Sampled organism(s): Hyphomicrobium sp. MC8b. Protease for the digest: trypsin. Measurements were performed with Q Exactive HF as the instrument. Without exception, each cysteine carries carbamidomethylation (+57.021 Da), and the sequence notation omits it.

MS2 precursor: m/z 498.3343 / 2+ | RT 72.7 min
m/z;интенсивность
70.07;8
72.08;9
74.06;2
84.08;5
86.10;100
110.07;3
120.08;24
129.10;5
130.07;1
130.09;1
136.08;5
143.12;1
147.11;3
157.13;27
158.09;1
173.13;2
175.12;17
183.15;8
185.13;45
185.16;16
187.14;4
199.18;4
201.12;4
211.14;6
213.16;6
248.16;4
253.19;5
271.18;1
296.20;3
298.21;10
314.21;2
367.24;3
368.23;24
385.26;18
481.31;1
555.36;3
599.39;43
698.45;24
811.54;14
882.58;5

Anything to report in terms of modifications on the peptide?
No, none.

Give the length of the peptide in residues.
9 residues.

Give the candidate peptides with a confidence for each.
LALVTIPIR
Chance of being right: 0.99

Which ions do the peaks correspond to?
70.07 is immonium P, 72.08 is immonium V, 74.06 is immonium T, 86.10 is immonium L/I, 157.13 is a2, 158.09 is y1-NH3, 173.13 is internal VT-CO, 175.12 is y1, 183.15 is internal IP-CO, 185.13 is b2, 185.16 is internal LV-CO, 201.12 is internal VT, 211.14 is internal IP, 213.16 is internal LV, 271.18 is y2-NH3, 296.20 is internal LVT-H2O, 298.21 is b3, 314.21 is internal LVT, 368.23 is y3-NH3, 385.26 is y3, 481.31 is y4-NH3, 599.39 is y5, 698.45 is y6, 811.54 is y7, 882.58 is y8